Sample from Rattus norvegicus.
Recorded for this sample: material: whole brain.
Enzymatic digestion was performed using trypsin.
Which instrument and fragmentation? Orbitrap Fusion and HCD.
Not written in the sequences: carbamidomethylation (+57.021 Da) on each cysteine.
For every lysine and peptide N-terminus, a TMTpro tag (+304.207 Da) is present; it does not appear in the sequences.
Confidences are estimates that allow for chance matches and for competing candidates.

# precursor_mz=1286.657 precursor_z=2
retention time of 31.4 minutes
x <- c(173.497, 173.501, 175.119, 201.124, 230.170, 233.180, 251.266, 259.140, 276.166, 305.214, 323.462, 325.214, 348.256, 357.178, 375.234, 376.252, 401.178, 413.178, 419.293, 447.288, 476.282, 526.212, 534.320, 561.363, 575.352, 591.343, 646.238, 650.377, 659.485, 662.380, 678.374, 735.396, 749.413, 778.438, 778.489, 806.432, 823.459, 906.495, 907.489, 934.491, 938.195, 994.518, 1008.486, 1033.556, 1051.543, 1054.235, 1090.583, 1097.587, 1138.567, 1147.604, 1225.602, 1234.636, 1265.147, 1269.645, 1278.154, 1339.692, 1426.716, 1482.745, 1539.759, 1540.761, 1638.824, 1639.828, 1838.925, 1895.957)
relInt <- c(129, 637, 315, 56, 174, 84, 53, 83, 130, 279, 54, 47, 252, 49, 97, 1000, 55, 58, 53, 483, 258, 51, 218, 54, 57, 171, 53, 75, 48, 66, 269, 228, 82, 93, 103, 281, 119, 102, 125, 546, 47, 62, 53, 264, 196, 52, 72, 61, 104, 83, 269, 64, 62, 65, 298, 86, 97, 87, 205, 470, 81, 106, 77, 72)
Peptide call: AASGSGAQVGGSISSGSSASSVTVTR
Confidence: 99%
Not ruled out: none in contention
Modifications: only the fixed ones | Intensity explained: 71% | Bond coverage: 24 of 25 | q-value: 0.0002
Ion assignments: 175.119 = y1, 276.166 = y2, 375.234 = y3, 476.282 = y4, 575.352 = y5, 662.380 = y6, 749.413 = y7, 907.489 = y9, 994.518 = y10, 1051.543 = y11, 1138.567 = y12, 1225.602 = y13, 1482.745 = y16, 1539.759 = y17, 1638.824 = y18, 376.252 = b1, 447.288 = b2, 534.320 = b3, 591.343 = b4, 678.374 = b5, 735.396 = b6, 806.432 = b7, 934.491 = b8, 1033.556 = b9, 1090.583 = b10, 1147.604 = b11, 1234.636 = b12, 259.140 = y2-NH3, 348.256 = a1, 419.293 = a2, 650.377 = a5, 778.438 = a7, 906.495 = a8, 1278.154 = precursor-NH3²⁺, 201.124 = internal SI, 305.214 = intact tag, 1639.828 = y18 iso1